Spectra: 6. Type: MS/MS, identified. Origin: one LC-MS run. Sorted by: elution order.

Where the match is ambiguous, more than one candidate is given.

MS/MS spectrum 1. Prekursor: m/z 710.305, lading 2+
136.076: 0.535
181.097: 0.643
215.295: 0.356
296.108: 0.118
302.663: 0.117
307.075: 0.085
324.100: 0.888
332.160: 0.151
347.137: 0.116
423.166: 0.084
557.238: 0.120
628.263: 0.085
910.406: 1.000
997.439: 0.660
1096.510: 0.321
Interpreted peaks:
| m/z | ion |
|---|---|
| 136.08 | imm. Y |
| 296.11 | a2 |
| 324.10 | b2 |
| 347.14 | int C[Carbamidomethyl]VS |
| 423.17 | b3 |
| 557.24 | y4 |
| 910.41 | y8 |
| 997.44 | y9 |
| 1096.51 | y10 |
Peptide call: YC[Carbamidomethyl]VSPGQAC[Carbamidomethyl]SYK (fairly high, 90%)
Mods: carbamidomethylation on C2 and carbamidomethylation on C9 | Elemental formula: C60H90N16O20S2 | Matched intensity: 73% | Cleavages seen: 4 of 11 | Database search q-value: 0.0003

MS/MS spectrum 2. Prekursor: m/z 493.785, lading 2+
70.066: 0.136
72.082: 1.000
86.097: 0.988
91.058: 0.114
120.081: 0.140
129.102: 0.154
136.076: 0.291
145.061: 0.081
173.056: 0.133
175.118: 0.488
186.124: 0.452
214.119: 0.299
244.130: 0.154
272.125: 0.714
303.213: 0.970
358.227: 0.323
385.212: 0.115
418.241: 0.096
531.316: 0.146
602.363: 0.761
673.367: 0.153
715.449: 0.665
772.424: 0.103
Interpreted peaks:
| m/z | ion |
|---|---|
| 72.08 | imm. V |
| 86.10 | imm. L/I |
| 145.06 | a2 |
| 173.06 | b2 |
| 175.12 | y1 |
| 244.13 | a3 |
| 272.13 | b3 |
| 303.21 | y2 |
| 358.23 | y6++ |
| 385.21 | b4 |
| 418.24 | y3 |
| 531.32 | y4 |
| 602.36 | y5 |
| 715.45 | y6 |
Peptide call: DGVLALDKR (high, 99%)
Mods: none | Elemental formula: C42H75N13O14 | Matched intensity: 78% | Cleavages seen: 7 of 8 | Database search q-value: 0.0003

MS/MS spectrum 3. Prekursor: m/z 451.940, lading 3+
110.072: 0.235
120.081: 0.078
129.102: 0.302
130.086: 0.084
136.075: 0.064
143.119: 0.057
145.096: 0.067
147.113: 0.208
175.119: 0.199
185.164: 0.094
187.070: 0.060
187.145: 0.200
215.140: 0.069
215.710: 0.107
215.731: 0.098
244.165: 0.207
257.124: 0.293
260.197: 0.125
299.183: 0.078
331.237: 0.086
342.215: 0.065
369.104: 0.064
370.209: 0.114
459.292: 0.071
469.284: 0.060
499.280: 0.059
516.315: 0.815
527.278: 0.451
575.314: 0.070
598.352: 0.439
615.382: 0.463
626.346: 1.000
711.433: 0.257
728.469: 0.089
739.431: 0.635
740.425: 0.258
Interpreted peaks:
| m/z | ion |
|---|---|
| 129.10 | y1-H2O |
| 130.09 | y1-NH3 |
| 147.11 | y1 |
| 257.12 | int GGAA |
| 260.20 | y2 |
| 299.18 | b3 |
| 331.24 | y3 |
| 459.29 | y5 |
| 499.28 | a5 |
| 516.32 | y6 |
| 527.28 | b5 |
| 598.35 | y7-NH3 |
| 615.38 | y7 |
| 626.35 | b6 |
| 711.43 | a7 |
| 728.47 | y8 |
| 739.43 | b7 |
Peptide call: AARPMVIVGGAALK (high, 99%)
Mods: none | Elemental formula: C60H108N18O15S | Matched intensity: 72% | Cleavages seen: 9 of 13 | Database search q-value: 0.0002

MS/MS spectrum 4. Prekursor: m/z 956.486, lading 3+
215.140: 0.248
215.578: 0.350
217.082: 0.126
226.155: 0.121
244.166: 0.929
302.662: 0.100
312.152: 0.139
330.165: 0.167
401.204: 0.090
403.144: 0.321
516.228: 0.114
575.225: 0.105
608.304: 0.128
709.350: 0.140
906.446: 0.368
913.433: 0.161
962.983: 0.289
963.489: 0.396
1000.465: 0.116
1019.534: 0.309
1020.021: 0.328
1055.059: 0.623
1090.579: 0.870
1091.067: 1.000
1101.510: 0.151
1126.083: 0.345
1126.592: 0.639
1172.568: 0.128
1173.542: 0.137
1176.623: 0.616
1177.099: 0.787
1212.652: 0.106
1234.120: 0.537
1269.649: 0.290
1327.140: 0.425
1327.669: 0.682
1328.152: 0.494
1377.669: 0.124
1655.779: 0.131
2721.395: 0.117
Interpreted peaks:
| m/z | ion |
|---|---|
| 215.14 | b2 |
| 217.08 | int TD |
| 226.16 | y2-H2O |
| 244.17 | y2 |
| 312.15 | b3-H2O |
| 330.17 | b3 |
| 401.20 | b4 |
| 403.14 | int TDAD |
| 516.23 | b5 |
| 608.30 | y6 |
| 709.35 | y7 |
| 906.45 | y18++ |
| 913.43 | y9 |
| 962.98 | y19++ |
| 963.49 | y19++ 13C |
| 1000.47 | y10 |
| 1019.53 | y20++ |
| 1055.06 | y21++ |
| 1090.58 | y22++ |
| 1101.51 | y11 |
| 1126.08 | y23++ |
| 1126.59 | y23++ 13C |
| 1172.57 | y12 |
| 1176.62 | y24++ |
| 1212.65 | b12 |
| 1234.12 | y25++ |
| 1269.65 | y26++ |
| 1327.14 | y27++ |
| 1377.67 | y28++ |
| 1655.78 | y17 |
Peptide call: ITDADTAAALIRPGETVATSGFTGSGYPK (high, 99%)
Mods: none | Elemental formula: C125H199N33O44 | Matched intensity: 69% | Cleavages seen: 19 of 28 | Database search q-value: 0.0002

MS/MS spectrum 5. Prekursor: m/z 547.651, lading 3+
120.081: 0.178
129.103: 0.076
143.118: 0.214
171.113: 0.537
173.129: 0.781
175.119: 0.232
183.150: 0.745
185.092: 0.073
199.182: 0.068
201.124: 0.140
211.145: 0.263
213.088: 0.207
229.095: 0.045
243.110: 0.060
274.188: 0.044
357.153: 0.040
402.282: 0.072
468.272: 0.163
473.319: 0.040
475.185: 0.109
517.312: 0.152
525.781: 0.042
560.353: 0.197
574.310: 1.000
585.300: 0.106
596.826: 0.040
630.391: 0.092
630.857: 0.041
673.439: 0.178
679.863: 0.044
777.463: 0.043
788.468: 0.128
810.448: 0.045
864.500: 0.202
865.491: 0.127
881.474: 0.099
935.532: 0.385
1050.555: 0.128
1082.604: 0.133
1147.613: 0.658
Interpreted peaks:
| m/z | ion |
|---|---|
| 120.08 | imm. F |
| 143.12 | a2 |
| 171.11 | b2 |
| 175.12 | y1 |
| 183.15 | int LP-CO |
| 185.09 | int PD-CO |
| 211.15 | int LP |
| 213.09 | int PD |
| 468.27 | y8++ |
| 473.32 | y4 |
| 475.19 | int PDFD |
| 525.78 | y9++ |
| 560.35 | y5 |
| 574.31 | y10++ |
| 630.86 | y11++ |
| 673.44 | y6 |
| 788.47 | y7 |
| 935.53 | y8 |
| 1050.56 | y9 |
| 1147.61 | y10 |
Peptide call: VALPIPDFDLSGIKR (high, 99%)
Mods: none | Elemental formula: C76H125N19O21 | Matched intensity: 70% | Cleavages seen: 10 of 14 | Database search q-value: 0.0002
Likely interfering peptide: SLNNQFASFIDKVR/3 at m/z 546.96, with b2 201.12, y2 274.19, y3 402.28, y4 517.31, y5 630.39, y6 777.46, y7 864.50, y9 1082.60

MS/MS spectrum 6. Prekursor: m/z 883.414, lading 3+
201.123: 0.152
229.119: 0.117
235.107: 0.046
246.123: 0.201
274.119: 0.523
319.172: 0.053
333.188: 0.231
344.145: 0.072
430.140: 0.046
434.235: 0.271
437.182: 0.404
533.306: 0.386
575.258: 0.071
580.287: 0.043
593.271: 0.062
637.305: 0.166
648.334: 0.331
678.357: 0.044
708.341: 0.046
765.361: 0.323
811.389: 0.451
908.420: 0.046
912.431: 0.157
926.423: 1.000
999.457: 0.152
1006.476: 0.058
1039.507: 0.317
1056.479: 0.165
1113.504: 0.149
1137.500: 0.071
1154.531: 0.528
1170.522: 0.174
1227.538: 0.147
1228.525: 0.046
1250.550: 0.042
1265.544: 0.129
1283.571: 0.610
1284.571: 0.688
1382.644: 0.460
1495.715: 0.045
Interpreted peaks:
| m/z | ion |
|---|---|
| 201.12 | int VT |
| 229.12 | int VE |
| 246.12 | a2 |
| 274.12 | b2 |
| 333.19 | y3 |
| 344.15 | int VED |
| 434.24 | y4 |
| 437.18 | b3 |
| 533.31 | y5 |
| 575.26 | b5-H2O |
| 593.27 | b5 |
| 648.33 | y6 |
| 811.39 | y7 |
| 908.42 | y8-H2O |
| 926.42 | y8 |
| 1006.48 | b10 |
| 1039.51 | y9 |
| 1137.50 | y10-NH3 |
| 1154.53 | y10 |
| 1283.57 | y11 |
| 1284.57 | y11 13C |
| 1382.64 | y12 |
| 1495.72 | y13 |
Peptide call: SWYVGIEGGGM[Oxidation]IVEDIDYDVTGTR (high, 99%)
Mods: oxidation on M11 | Elemental formula: C116H174N28O41S | Matched intensity: 79% | Cleavages seen: 15 of 23 | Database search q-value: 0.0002

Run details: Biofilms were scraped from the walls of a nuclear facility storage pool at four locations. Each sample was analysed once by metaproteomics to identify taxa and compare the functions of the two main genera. Sample conditions: organism: biofilm bacterial community (Sphingomonas, Caulobacter, Acidovorax); material: biofilm scraped from pool wall; setting: storage pool for radioactive materials in a nuclear facility. The protein sample was treated with trypsin for digestion. MS used: Q Exactive HF.